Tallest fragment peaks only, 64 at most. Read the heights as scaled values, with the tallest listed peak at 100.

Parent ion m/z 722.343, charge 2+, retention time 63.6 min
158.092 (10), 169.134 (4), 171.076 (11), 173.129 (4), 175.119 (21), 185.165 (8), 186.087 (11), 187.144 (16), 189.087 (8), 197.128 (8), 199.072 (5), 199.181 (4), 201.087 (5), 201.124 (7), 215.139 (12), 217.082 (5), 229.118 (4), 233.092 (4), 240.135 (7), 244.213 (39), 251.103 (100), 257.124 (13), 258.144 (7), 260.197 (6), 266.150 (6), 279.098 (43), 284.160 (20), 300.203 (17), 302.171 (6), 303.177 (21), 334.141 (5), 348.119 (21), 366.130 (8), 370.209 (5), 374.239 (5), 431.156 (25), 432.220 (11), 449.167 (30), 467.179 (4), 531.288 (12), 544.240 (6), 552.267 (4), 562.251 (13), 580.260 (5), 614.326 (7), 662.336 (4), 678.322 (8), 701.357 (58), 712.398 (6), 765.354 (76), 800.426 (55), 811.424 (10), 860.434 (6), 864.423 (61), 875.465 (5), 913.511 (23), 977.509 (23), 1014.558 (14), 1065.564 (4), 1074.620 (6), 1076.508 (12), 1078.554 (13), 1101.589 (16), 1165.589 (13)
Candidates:
  DYSTLVSM(+15.99)VEQR [99%]
Chemical formula: C60H98N16O23S
Matched intensity: 76%
Cleavages seen: 10 of 11
Protein: Coatomer alpha subunit, putative (EHI_088090, A0A8U0WPY0)
Neutral mass: 1442.671 Da
Peaks accounted for: 175.119 -> y1; 303.177 -> y2; 432.220 -> y3; 531.288 -> y4; 678.322 -> y5; 765.354 -> y6; 864.423 -> y7; 977.509 -> y8; 1078.554 -> y9; 1165.589 -> y10; 279.098 -> b2; 366.130 -> b3; 467.179 -> b4; 580.260 -> b5; 158.092 -> y1-NH3; 614.326 -> y5-CH4SO; 701.357 -> y6-CH4SO; 800.426 -> y7-CH4SO; 913.511 -> y8-CH4SO; 1014.558 -> y9-CH4SO; 1101.589 -> y10-CH4SO; 348.119 -> b3-H2O; 449.167 -> b4-H2O; 562.251 -> b5-H2O; 251.103 -> a2; 552.267 -> a5; 171.076 -> internal ST-H2O; 187.144 -> internal TL-CO; 189.087 -> internal ST; 197.128 -> internal TL-H2O; 201.124 -> internal VE-CO; 215.139 -> internal TL; 229.118 -> internal VE; 284.160 -> internal STL-H2O; 302.171 -> internal STL; 334.141 -> internal VSM(+15.99)

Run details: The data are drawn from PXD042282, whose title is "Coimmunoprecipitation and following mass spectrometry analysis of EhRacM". Species sampled: Entamoeba histolytica HM-1:IMSS. Conditions of this sample: strain: HM-1:IMSS; material: trophozoites; genotype: empty vector (pEhEx-HA mock); treatment: DSP crosslinking; medium: BIS medium; extract: anti-HA co-immunoprecipitation eluate. The protease used was trypsin. Measured on Orbitrap Fusion Lumos.